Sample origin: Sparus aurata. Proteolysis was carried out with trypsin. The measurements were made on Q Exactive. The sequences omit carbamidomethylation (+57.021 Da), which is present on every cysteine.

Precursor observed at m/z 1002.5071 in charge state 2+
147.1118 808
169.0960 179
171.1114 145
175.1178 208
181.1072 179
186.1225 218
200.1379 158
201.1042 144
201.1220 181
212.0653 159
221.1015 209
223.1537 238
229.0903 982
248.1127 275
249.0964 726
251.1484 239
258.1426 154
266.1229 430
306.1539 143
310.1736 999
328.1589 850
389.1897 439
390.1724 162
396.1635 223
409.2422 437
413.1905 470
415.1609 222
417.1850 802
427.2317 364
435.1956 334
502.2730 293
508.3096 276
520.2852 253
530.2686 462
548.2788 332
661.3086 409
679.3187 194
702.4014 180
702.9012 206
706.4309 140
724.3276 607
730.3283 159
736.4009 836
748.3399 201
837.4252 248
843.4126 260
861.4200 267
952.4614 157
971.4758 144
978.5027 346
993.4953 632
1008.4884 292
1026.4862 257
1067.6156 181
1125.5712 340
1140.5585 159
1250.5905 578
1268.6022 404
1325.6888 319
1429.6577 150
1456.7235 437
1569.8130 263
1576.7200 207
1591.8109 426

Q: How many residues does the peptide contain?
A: Residues: 18.

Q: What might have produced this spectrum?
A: EPAHLMSLFGGQPMVVYK (high)

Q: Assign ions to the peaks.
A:
| m/z | ion |
|---|---|
| 147.11 | y(1) |
| 169.10 | int PA |
| 201.12 | int SL |
| 223.15 | int HL-CO |
| 251.15 | int HL |
| 306.15 | int PAH |
| 310.17 | y(2) |
| 390.17 | int FGGQ |
| 409.24 | y(3) |
| 417.19 | b(4)-H2O |
| 427.23 | int PMVV |
| 435.20 | b(4) |
| 508.31 | y(4) |
| 520.29 | a(5) |
| 530.27 | b(5)-H2O |
| 548.28 | b(5) |
| 661.31 | b(6)-H2O |
| 679.32 | b(6) |
| 736.40 | y(6) |
| 748.34 | b(7)-H2O |
| 861.42 | b(8)-H2O |
| 978.50 | y(9) |
| 993.50 | precursor-H2O++ |
| 1008.49 | b(9)-H2O |
| 1125.57 | y(10) |
| 1250.59 | b(12)-H2O |
| 1268.60 | b(12) |
| 1325.69 | y(12) |
| 1456.72 | y(13) |
| 1569.81 | y(14) |

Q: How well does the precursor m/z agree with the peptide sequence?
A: m/z calculated: 1002.5077. Resulting error: -0.6 ppm.

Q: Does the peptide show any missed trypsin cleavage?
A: No site was missed.

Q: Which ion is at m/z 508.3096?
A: Peak m/z 508.3096 -> y(4): the last 4 residues (VVYK), charge 1+.

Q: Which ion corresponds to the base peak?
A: Identity of m/z 310.1736: y(2) - the last 2 residues (YK), charge 1+.